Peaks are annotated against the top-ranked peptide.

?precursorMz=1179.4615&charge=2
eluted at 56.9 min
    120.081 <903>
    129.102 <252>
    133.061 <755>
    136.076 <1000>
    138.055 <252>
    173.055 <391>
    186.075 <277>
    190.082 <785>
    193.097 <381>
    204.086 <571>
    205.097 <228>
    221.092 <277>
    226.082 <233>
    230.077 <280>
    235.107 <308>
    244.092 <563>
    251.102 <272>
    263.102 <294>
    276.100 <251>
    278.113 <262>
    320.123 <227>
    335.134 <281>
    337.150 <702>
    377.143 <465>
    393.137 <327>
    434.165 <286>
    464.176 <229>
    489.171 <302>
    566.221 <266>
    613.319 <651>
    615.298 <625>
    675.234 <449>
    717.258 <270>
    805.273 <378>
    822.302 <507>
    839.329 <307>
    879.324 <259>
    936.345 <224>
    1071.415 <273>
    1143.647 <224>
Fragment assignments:
y1 133.06
y2 190.08
y3 337.15
y5 566.22
y11 1071.42
b2 221.09
b3 335.13
b4 464.18
b8 839.33
y2-NH3 173.06
y3-NH3 320.12
y4-H2O 434.17
b7-NH3 675.23
b8-NH3 822.30
b9-NH3 879.32
b10-NH3 936.35
a2 193.10
internal-FG 205.10
internal-NE-H2O 226.08
internal-ND 230.08
internal-DF-CO 235.11
internal-NE 244.09
internal-DF 263.10
internal-YN 278.11
internal-NDF 377.14
internal-YND 393.14
imm(F) 120.08
imm(Y) 136.08
Rank 1: GYNEGGNFGGGNYGGGGNYNDFGN - strong, 90%
Modified residues: none | Formula: C100H128N30O38 | Precursor mass error: +3.3 ppm | Bonds covered: 9 of 23 | Observed mass: 2356.908 Da

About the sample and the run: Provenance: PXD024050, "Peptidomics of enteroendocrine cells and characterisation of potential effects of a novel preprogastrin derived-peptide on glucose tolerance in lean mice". Sample organism: Mus musculus. Digestion: none; peptides measured without protease treatment. Tandem mass spectra were obtained on Q Exactive.